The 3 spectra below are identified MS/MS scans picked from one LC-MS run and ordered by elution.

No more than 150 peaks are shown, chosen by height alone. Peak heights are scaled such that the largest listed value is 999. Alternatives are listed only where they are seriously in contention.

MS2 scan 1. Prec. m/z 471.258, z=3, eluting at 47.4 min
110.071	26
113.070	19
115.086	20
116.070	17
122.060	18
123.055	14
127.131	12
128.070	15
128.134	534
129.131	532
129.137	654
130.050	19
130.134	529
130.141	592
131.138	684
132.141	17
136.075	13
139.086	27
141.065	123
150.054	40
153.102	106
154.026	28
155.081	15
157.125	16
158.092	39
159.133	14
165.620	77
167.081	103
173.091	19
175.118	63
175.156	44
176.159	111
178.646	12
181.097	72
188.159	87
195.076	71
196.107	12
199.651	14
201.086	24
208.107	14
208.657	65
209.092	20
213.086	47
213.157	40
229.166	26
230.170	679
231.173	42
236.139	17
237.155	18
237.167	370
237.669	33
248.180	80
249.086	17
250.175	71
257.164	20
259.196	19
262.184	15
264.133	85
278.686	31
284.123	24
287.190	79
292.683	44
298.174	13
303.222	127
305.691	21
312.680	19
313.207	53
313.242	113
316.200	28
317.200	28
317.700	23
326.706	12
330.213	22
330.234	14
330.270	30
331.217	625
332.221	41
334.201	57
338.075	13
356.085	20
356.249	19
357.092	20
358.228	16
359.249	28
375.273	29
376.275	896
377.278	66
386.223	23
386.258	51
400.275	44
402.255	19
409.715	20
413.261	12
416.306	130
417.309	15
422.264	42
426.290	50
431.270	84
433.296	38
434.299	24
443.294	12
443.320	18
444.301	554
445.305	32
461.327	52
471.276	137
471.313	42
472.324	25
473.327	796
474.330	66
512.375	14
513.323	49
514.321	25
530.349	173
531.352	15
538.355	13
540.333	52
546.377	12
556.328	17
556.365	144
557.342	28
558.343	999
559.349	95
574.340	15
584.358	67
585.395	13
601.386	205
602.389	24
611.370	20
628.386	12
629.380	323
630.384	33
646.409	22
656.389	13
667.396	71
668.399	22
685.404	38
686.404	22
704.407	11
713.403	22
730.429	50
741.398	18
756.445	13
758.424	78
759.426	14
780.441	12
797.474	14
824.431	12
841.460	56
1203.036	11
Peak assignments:
b3	558.343
y1	376.275
y2	473.327
reporter ion	131.138
cleaved tag	230.170
reporter ion	129.137
b1	331.217
reporter ion	130.141
b2	444.301
reporter ion	128.134
reporter ion	129.131
reporter ion	130.134
y2++	237.167
b4	629.380
a4	601.386
a3	530.349
y3-H3PO4	556.365
a2	416.306
a1	303.222
b3 isotope	559.349
b5	758.424
y2 isotope	474.330
y1 isotope	377.278
b6-H3PO4	841.460
b3-H2O	540.333
a5	730.429
b2-H2O	426.290
cleaved tag isotope	231.173
b1 isotope	332.221
y4-H3PO4	685.404
y2++ isotope	237.669
b4 isotope	630.384
b2 isotope	445.305
y3-H3PO4++	278.686
y1-NH3	359.249
AE internal	201.086
a4 isotope	602.389
y4-H3PO4 isotope	686.404
b4-H2O	611.370
AE-CO internal	173.091
b5-NH3	741.398
reporter ion isotope	132.141
a3 isotope	531.352
a2 isotope	417.309
b5 isotope	759.426
y5-H3PO4	756.445
reporter ion	127.131
Peptide candidates:
  [TMT6plex]-TLNAET[Phospho]PK[TMT6plex]	99%
Molecular formula: C53[13C]8H105N12[15N]2O21P; Protein: 7SK snRNA methylphosphate capping enzyme (MEPCE, Q7L2J0); Measured neutral mass: 1410.752 Da

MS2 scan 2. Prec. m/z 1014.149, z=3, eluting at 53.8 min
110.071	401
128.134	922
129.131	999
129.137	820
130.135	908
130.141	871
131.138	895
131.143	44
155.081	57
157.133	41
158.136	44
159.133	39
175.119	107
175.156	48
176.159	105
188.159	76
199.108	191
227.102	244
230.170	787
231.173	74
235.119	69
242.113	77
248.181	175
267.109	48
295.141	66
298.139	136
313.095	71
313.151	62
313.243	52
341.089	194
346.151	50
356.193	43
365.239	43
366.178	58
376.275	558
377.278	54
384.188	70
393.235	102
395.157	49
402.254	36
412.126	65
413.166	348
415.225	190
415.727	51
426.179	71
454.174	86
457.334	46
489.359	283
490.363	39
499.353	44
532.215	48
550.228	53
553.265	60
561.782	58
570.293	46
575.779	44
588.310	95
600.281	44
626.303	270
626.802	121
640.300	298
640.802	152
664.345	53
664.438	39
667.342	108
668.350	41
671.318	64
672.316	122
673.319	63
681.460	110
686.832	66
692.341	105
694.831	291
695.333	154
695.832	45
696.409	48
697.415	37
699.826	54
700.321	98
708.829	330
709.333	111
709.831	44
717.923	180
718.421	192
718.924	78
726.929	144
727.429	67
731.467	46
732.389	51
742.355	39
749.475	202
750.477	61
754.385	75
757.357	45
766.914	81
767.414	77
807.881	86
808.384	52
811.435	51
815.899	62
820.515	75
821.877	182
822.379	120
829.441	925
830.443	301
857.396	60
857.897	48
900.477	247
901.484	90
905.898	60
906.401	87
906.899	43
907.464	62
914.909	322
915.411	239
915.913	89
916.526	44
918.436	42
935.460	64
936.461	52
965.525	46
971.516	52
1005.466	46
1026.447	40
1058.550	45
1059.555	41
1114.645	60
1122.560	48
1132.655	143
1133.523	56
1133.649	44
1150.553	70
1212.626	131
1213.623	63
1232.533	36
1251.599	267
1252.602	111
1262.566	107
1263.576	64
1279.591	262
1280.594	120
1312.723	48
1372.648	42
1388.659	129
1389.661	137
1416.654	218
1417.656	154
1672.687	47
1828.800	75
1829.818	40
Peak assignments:
reporter ion	129.131
y4	829.441
reporter ion	128.134
reporter ion	130.135
reporter ion	131.138
reporter ion	130.141
reporter ion	129.137
cleaved tag	230.170
y1	376.275
H immonium	110.071
PEAD internal	413.166
b9++	708.829
b13++	914.909
y4 isotope	830.443
b8++	640.300
y2	489.359
a8	1251.599
b8	1279.591
y5	900.477
PE internal	227.102
b13++ isotope	915.411
b9	1416.654
PY[Phospho] internal	341.089
PE-CO internal	199.108
y4++	415.225
b11++	821.877
b9 isotope	1417.656
b8++ isotope	640.802
a9 isotope	1389.661
PEA internal	298.139
y9	1212.626
a9	1388.659
b11++ isotope	822.379
b8 isotope	1280.594
a8 isotope	1252.602
b9++ isotope	709.333
b8-NH3	1262.566
b3-NH3	692.341
b1	393.235
b9-NH3++	700.321
y5 isotope	901.484
b13++ 2nd isotope	915.913
b13-NH3++	906.401
PY[Phospho]L internal	454.174
PGS internal	242.113
b13	1828.800
cleaved tag isotope	231.173
PY[Phospho]-CO internal	313.095
PGSAA internal	384.188
b7	1150.553
HP internal	235.119
APY[Phospho] internal	412.126
b8-NH3 isotope	1263.576
b5	935.460
y9 isotope	1213.623
PGSA internal	313.151
a5	907.464
b2	553.265
b13-H2O++	905.898
b12++	857.396
PG internal	155.081
b7-NH3	1133.523
b9-H2O++	699.826
y1 isotope	377.278
y6	971.516
b5 isotope	936.461
y4++ isotope	415.727
y3	732.389
y4-H2O	811.435
b12++ isotope	857.897
a7	1122.560
EH internal	267.109
b6-NH3	1005.466
y7	1058.550
b10++	757.357
b7++	575.779
reporter ion	131.143
b9++ 2nd isotope	709.831
b13-NH3++ isotope	906.899
a1	365.239
b5-NH3	918.436
y7 isotope	1059.555
b13 isotope	1829.818
b16-H2O++	1026.447
y2 isotope	490.363
Peptide candidates:
  [TMT6plex]-YC[Carbamidomethyl]RPESQEHPEADPGSAAPY[Phospho]LK[TMT6plex]	99%
Molecular formula: C124[13C]8H201N32[15N]2O44PS; Protein: Signal transducer and activator of transcription 3 (STAT3, P40763); Measured neutral mass: 3039.425 Da

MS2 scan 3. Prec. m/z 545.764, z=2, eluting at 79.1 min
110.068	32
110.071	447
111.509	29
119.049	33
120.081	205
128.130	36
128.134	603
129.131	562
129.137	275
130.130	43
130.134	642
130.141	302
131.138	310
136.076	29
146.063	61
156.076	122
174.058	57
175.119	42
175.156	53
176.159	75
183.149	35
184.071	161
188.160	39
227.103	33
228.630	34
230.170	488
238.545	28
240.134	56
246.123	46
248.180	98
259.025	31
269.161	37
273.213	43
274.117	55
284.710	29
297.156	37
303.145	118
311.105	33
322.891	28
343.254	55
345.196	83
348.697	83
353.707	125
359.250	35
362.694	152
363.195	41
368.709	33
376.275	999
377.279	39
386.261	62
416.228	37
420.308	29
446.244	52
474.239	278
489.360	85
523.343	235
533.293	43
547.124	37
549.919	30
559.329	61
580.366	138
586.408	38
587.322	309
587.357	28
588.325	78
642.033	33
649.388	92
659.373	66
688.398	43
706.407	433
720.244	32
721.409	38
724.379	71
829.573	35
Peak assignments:
y1	376.275
reporter ion	130.134
reporter ion	128.134
reporter ion	129.131
cleaved tag	230.170
y5-H3PO4	706.407
reporter ion	131.138
reporter ion	130.141
reporter ion	129.137
y2	523.343
F immonium	120.081
y3	580.366
y5-H3PO4++	353.707
y4-H3PO4	649.388
a1	146.063
b1	174.058
reporter ion	130.130
y1 isotope	377.279
reporter ion	128.130
y1-NH3	359.250
Peptide candidates:
  [Acetyl]-MLGS[Phospho]GFK[TMT6plex]	99%
Molecular formula: C43[13C]4H77N9[15N]O15PS; Protein: IST1 homolog (IST1, P53990); Measured neutral mass: 1089.513 Da

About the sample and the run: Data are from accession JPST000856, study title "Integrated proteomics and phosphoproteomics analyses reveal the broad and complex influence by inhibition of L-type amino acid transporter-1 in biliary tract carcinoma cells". Taxonomy: Homo sapiens. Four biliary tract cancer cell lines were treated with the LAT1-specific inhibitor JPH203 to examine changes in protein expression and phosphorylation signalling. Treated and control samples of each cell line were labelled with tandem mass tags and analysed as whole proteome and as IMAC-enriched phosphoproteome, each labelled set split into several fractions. The sample: strain: KKU-213; material: biliary tract cancer cells; extract: IMAC phosphopeptide enrichment. Enzyme used for proteolysis: trypsin. Acquisition was done on Q Exactive.